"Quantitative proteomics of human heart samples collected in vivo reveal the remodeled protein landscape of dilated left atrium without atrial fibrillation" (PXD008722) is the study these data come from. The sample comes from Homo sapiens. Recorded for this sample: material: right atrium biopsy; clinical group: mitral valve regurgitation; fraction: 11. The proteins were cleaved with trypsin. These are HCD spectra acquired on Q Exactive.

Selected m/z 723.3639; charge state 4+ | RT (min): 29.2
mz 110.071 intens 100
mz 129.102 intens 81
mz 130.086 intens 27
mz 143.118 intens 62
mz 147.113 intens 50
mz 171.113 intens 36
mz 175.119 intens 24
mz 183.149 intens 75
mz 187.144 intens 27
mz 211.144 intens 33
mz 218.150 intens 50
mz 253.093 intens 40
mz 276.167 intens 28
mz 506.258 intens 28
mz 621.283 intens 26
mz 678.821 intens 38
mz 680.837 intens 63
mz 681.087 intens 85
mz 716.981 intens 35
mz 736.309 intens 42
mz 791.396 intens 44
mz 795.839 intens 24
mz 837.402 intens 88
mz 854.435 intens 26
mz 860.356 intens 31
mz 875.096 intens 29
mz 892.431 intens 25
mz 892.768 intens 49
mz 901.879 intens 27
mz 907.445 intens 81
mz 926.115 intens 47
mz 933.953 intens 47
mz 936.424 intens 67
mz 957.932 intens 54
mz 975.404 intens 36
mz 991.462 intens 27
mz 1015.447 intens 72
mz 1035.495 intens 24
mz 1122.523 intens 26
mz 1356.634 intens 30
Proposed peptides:
- AVPLNASKQDGPMPKPHSVSLN(deam)DTETR - 99%
Monoisotopic mass: 2889.4291 Da
Error: -0.9 ppm
Intensity explained: 61%
Backbone bonds with an ion: 15 of 26
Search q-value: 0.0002
Species: Homo sapiens
Fragment annotation:
| m/z | ion |
|---|---|
| 175.119 | y1+ |
| 276.167 | y2+ |
| 506.258 | y4+ |
| 621.283 | y5+ |
| 736.309 | y6+ |
| 936.424 | y8+ |
| 1035.495 | y9+ |
| 1122.523 | y10+ |
| 1356.634 | y12+ |
| 678.821 | y12++ |
| 791.396 | y14++ |
| 933.953 | y17++ |
| 991.462 | y18++ |
| 837.402 | y23+++ |
| 875.096 | y24+++ |
| 907.445 | y25+++ |
| 680.837 | y25++++ |
| 171.113 | b2+ |
| 143.118 | a2+ |
| 183.149 | internal PL-CO |
| 211.144 | internal PL |
| 110.071 | imm(H) |
| 681.087 | y25++++ M+1 |